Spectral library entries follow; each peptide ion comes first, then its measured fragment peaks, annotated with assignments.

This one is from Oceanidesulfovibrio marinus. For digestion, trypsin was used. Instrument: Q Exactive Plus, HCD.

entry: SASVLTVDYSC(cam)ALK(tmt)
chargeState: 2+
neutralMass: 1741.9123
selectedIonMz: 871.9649
mz: [110.071, 136.075, 169.097, 173.149, 175.119, 175.156, 176.159, 228.098, 230.170, 245.112, 246.108, 248.180, 327.165, 330.233, 339.202, 343.253, 345.177, 358.228, 376.275, 383.227, 426.230, 429.301, 449.178, 457.297, 489.359, 523.288, 541.295, 560.395, 562.355, 573.308, 586.338, 623.372, 623.873, 715.383, 720.427, 758.382, 766.440, 770.404, 786.417, 807.459, 814.456, 843.474, 850.466, 857.431, 862.454, 862.955, 884.533, 885.483, 956.502, 970.522, 972.521, 1027.542, 1085.549, 1156.589, 1184.620, 1285.648, 1293.762, 1366.557, 1384.696, 1398.757, 1512.760, 1583.791, 1584.796, 1587.796]
intensity: [26, 10, 7, 10, 12, 5, 9, 18, 100, 11, 10, 30, 30, 15, 7, 9, 12, 65, 68, 6, 5, 10, 7, 28, 15, 9, 7, 10, 14, 15, 25, 6, 83, 24, 13, 12, 25, 9, 26, 24, 8, 12, 7, 30, 16, 28, 9, 18, 13, 18, 6, 16, 36, 10, 16, 33, 7, 13, 16, 8, 6, 17, 26, 25]
ann: [null, "Y immonium", null, null, null, null, null, "b3-H2O", "whole tag", null, "b3", null, "b4-H2O", null, null, null, "b4", null, "y1", null, null, null, null, null, "y2", null, "b6-H2O", "y3", null, null, null, null, null, null, "y4", null, null, null, null, "y5", null, null, null, null, null, "precursor-H2O^2", null, null, null, "y6", null, null, "y7", null, "y8", null, null, null, null, "y10", null, null, null, null]
Estimated confidence: 99%

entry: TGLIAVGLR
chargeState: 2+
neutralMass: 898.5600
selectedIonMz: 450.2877
mz: [102.055, 110.071, 112.087, 120.081, 136.075, 143.118, 156.076, 157.108, 157.133, 158.092, 159.076, 167.055, 169.052, 171.112, 175.119, 185.128, 192.102, 199.180, 220.664, 220.678, 227.139, 227.175, 228.134, 230.170, 244.165, 248.180, 254.149, 270.160, 271.176, 272.160, 284.196, 288.202, 297.134, 298.212, 310.187, 313.223, 315.202, 328.197, 341.217, 343.197, 345.224, 357.249, 361.026, 362.025, 363.023, 364.023, 365.237, 376.274, 385.245, 405.082, 415.035, 422.337, 427.265, 438.268, 444.292, 458.280, 489.360, 498.300, 512.277, 515.329, 602.306, 628.413, 741.496, 798.518]
intensity: [2, 13, 2, 7, 4, 6, 4, 2, 4, 6, 32, 2, 2, 5, 24, 5, 3, 15, 2, 4, 10, 5, 3, 9, 3, 6, 4, 3, 2, 52, 2, 2, 2, 2, 2, 2, 3, 8, 3, 4, 19, 3, 5, 12, 8, 9, 3, 10, 2, 2, 3, 6, 3, 2, 29, 2, 2, 3, 4, 100, 2, 69, 8, 7]
ann: [null, null, "R-NH3 immonium", null, null, "int GL-CO", null, "y1-H2O", "int IA-CO", "y1-NH3", "b2", null, null, "int GL", "y1", "int IA", null, "int LI-CO", null, null, null, "int LI", "int AVG", null, "a3", null, "b3-H2O", null, "y2-NH3", "b3", "int GLI", "y2", null, "int LIA", null, null, null, "y3-NH3", "int IAVG", null, "y3", "a4", null, null, null, null, null, null, "b4", null, null, null, "y4-NH3", "b5-H2O", "y4", null, null, "y5-NH3", null, "y5", null, "y6", "y7", "y8"]
Estimated confidence: 99%

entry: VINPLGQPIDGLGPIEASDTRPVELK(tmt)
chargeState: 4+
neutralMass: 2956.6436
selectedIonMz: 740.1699
mz: [120.081, 133.043, 136.076, 155.081, 166.086, 175.119, 183.149, 185.165, 211.144, 213.160, 230.170, 235.108, 237.123, 245.113, 268.165, 283.143, 326.171, 327.202, 357.159, 376.275, 383.191, 385.224, 396.224, 430.728, 454.260, 484.245, 486.340, 489.359, 493.249, 501.323, 503.244, 504.265, 509.248, 536.340, 537.794, 561.987, 572.359, 591.311, 593.852, 637.369, 658.388, 671.327, 672.888, 700.418, 705.391, 712.845, 722.419, 737.410, 754.364, 763.368, 771.473, 793.951, 814.524, 827.890, 836.895, 842.475, 860.450, 870.988, 886.498, 956.041, 963.463, 985.493, 1013.552, 1143.599]
intensity: [91, 26, 83, 25, 34, 16, 78, 33, 33, 25, 18, 13, 23, 28, 13, 11, 19, 20, 12, 21, 13, 16, 24, 16, 18, 25, 14, 11, 21, 13, 25, 12, 13, 100, 13, 21, 16, 45, 11, 34, 24, 19, 71, 24, 11, 14, 32, 95, 15, 22, 15, 25, 12, 26, 28, 72, 20, 71, 15, 16, 21, 26, 19, 15]
ann: [null, null, null, null, null, null, null, "a2", null, "b2", "whole tag", null, null, null, "int PLG", null, "int PID", "b3", null, "y1", "int PIDG", null, "int PLGQ", null, null, null, null, "y2", null, null, null, null, null, "y7^2", null, "y13^3", null, null, "y8^2", "y9^2", null, null, "y10^2", null, "b7-NH3", null, "b7", "y11^2", null, null, null, "y12^2", "y5", null, null, "y13^2", null, "y14^2", null, "y16^2", null, null, "y17^2", null]
Estimated confidence: 99%

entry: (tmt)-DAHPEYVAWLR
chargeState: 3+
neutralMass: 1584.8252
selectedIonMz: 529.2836
mz: [102.055, 110.071, 120.081, 136.076, 143.118, 156.076, 158.092, 159.091, 166.053, 167.092, 171.112, 175.119, 177.102, 199.107, 209.103, 220.597, 227.102, 229.118, 230.170, 248.180, 263.152, 271.176, 277.150, 286.138, 288.203, 310.685, 345.196, 365.867, 373.195, 376.200, 376.275, 387.192, 388.239, 390.165, 390.197, 416.233, 420.759, 430.229, 433.296, 443.733, 463.772, 464.250, 471.729, 474.280, 477.323, 498.316, 508.273, 517.276, 525.297, 532.364, 545.318, 553.292, 556.810, 579.295, 588.354, 592.329, 620.362, 624.392, 625.394, 644.387, 649.843, 807.450, 936.492, 1033.547]
intensity: [8, 73, 52, 14, 8, 11, 7, 22, 10, 11, 6, 40, 10, 43, 6, 11, 54, 9, 30, 59, 26, 6, 18, 8, 11, 7, 28, 6, 12, 24, 50, 50, 14, 16, 36, 72, 6, 6, 16, 8, 17, 8, 19, 10, 14, 13, 6, 15, 40, 6, 32, 100, 8, 6, 18, 12, 7, 9, 11, 28, 13, 50, 26, 17]
ann: ["E immonium", "H immonium", null, "Y immonium", "int VA-CO", null, "y1-NH3", "W immonium", null, null, "int VA", "y1", null, "int PE-CO", "int AH", null, "int PE", null, "whole tag", null, null, "y2-NH3", "b3^2", null, "y2", null, "b1", null, null, null, null, null, "a2", "int PEY", "b5^2", "b2", null, null, null, null, null, null, "b6^2", "y3", null, null, "y8-H2O^2", "y8^2", "a3", null, "y4", "b3", null, null, null, null, null, null, null, "y5", null, "y6", "y7", "y8"]
Estimated confidence: 99%

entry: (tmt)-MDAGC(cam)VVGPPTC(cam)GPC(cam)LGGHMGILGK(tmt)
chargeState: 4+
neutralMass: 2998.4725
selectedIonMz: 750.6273
mz: [102.055, 110.072, 120.081, 133.043, 136.076, 155.081, 175.119, 230.170, 245.077, 248.180, 311.164, 337.162, 341.146, 342.236, 376.275, 382.666, 386.696, 411.243, 427.787, 432.201, 433.297, 473.327, 476.237, 482.280, 521.774, 539.784, 546.381, 547.342, 553.747, 567.744, 604.296, 619.336, 659.405, 659.464, 660.424, 661.005, 661.773, 673.317, 680.013, 683.464, 716.486, 718.317, 734.902, 736.331, 763.409, 764.327, 775.453, 777.393, 825.902, 835.401, 842.386, 843.430, 847.528, 848.432, 858.958, 863.394, 893.952, 942.477, 962.460, 991.004, 1019.493, 1020.016, 1098.629, 1175.532]
intensity: [15, 26, 26, 18, 16, 35, 16, 37, 16, 29, 19, 12, 13, 14, 54, 15, 26, 11, 14, 16, 66, 17, 14, 20, 12, 13, 76, 11, 17, 23, 21, 14, 12, 11, 19, 78, 20, 47, 10, 17, 51, 15, 16, 12, 28, 100, 19, 13, 28, 21, 12, 20, 26, 28, 13, 97, 13, 57, 51, 62, 82, 45, 17, 13]
ann: [null, "H immonium", null, "C(cam) immonium", null, "int GP", null, "whole tag", null, null, null, null, null, null, "y1", null, null, null, null, null, "y2", null, "b2", null, null, null, "y3", null, null, null, "b4", null, null, "y4", null, "y17^3", null, null, "y18^3", null, "y5", null, "y12^2", "a5", "y13^2", "b5", null, null, null, "a6", null, "y14^2", "y6", null, null, "b6", "y15^2", "y16^2", "b7", "y17^2", "b8", null, "y9", null]
Estimated confidence: 99%